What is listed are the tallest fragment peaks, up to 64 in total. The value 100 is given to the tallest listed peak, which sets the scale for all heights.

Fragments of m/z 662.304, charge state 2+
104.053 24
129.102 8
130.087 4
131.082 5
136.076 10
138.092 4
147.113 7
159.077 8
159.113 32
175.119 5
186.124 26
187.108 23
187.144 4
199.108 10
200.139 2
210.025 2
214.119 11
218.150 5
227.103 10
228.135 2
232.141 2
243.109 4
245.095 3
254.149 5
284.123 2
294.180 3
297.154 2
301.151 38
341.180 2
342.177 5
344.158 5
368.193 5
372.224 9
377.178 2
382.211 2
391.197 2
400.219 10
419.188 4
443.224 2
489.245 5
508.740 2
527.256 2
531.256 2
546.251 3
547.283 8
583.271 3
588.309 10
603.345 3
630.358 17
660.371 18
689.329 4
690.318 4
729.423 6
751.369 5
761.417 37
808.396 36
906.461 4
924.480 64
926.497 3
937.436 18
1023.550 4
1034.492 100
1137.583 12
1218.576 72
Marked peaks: y1 175.12, y3 489.25, y4 588.31, y5 751.37, y6 808.40, y7 937.44, y8 1034.49, y9²⁺ 583.27, b2 159.08, y2-NH3 344.16, y8-H2O²⁺ 508.74, a2 131.08, int(PE-CO) 199.11, int(VQ-CO) 200.14, int(PE) 227.10, int(VQ) 228.14, int(PEG) 284.12, int(YVQ) 391.20, imm. M 104.05, imm. Y 136.08
Putative peptide: SAMPEGYVQE[+57.0215]R
Assignment confidence: favoured, 75%
Could also be: none

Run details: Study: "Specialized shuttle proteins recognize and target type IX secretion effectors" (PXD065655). The biological source of the sample is Flavobacterium johnsoniae. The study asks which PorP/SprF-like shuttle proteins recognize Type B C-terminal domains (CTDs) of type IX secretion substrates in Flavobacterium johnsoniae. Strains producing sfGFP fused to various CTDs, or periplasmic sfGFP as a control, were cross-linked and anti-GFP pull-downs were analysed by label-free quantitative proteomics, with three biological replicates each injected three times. The sample: strain: CJ1827 (streptomycin-resistant derivative of ATCC 17061); material: cell lysate; medium: Casitone Yeast Extract (CYE); extract: anti-GFP co-immunoprecipitation after DSSO cross-linking. Protein cleavage by trypsin. The peptides were measured on Q Exactive Plus. Fragments with a clear isotope pattern were recalculated as singly charged ions.